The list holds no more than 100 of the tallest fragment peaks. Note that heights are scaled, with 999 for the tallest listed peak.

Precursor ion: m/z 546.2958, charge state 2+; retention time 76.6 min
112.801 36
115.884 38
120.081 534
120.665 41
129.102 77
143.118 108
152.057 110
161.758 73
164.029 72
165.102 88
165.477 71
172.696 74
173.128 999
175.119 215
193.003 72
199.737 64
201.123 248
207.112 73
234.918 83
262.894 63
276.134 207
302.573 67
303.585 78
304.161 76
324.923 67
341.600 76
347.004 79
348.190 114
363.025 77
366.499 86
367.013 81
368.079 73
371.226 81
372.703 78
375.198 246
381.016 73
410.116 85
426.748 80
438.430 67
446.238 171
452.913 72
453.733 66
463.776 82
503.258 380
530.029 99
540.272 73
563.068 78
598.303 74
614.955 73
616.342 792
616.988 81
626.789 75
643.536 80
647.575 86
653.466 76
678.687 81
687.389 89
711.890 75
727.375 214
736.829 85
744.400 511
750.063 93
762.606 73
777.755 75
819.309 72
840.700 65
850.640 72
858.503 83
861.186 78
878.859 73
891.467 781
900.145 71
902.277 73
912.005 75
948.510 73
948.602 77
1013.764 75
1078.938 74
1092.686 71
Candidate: SLFQLQAER
Confidence in the match: near certain
Also possible: none
Mods: none
Elemental formula: C48H78N14O15
Calculated monoisotopic mass: 1090.5771 Da
Error: -0.1 ppm
Explained intensity: 54%
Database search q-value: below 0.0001
Protein match: UDP-N-acetylglucosamine diphosphorylase (CHLRE_07g345300v5, A0A2K3DKW5)
Residues: 136-144
Assigned peaks:
m/z 120.081: Imm-F
m/z 173.128: a2
m/z 175.119: y1
m/z 201.123: b2
m/z 276.134: internal FQ
m/z 304.161: y2
m/z 348.190: b3
m/z 372.703: y6++
m/z 375.198: y3
m/z 446.238: y7++
m/z 503.258: y4
m/z 616.342: y5
m/z 727.375: y6-NH3
m/z 744.400: y6
m/z 891.467: y7

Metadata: organism=Chlamydomonas reinhardtii. Experimental condition: material: soluble secretome of mating gametes; extract: SDS-PAGE gel slice, tryptic digest. Proteolysis: trypsin. MS/MS acquired on Orbitrap Fusion.